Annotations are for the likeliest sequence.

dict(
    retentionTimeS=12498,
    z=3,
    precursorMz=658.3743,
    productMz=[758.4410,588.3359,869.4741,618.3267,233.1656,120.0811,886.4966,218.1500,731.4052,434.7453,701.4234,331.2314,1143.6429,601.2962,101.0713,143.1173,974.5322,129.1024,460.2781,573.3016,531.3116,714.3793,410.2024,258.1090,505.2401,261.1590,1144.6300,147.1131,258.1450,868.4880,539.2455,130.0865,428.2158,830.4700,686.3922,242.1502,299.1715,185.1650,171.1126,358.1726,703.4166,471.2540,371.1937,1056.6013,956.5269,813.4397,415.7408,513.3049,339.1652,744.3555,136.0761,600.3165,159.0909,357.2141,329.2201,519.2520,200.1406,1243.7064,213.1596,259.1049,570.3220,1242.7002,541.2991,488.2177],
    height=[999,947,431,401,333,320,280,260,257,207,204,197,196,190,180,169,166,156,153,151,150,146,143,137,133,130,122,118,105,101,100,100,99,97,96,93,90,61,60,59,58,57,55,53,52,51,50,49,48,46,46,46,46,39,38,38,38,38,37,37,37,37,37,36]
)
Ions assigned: 120.0811 = imm(F); 129.1024 = y1-H2O; 130.0865 = y1-NH3; 143.1173 = internal GL-CO; 147.1131 = y1; 171.1126 = internal GL; 185.1650 = internal VL-CO; 200.1406 = y2-H2O; 213.1596 = internal VL; 218.1500 = y2; 233.1656 = a2; 242.1502 = internal LGA; 258.1090 = internal GAE; 258.1450 = internal SGL; 261.1590 = b2; 299.1715 = internal GLGA; 331.2314 = y3; 357.2141 = internal LVSG; 371.1937 = internal LGAE; 460.2781 = y4; 513.3049 = y5-H2O; 531.3116 = y5; 570.3220 = y6-H2O; 588.3359 = y6; 701.4234 = y7; 758.4410 = y8
Best candidate: LFASNVLVSGLNGLGAEIAK
Confidence in the match: probable, 85%
Could also be: nothing close
Molecular formula: C89H149N23O27
Monoisotopic mass: 1972.0993 Da
Intensity explained: 54%
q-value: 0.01

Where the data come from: Proteins were proteolysed with trypsin. Measurements were performed with Q Exactive as the instrument.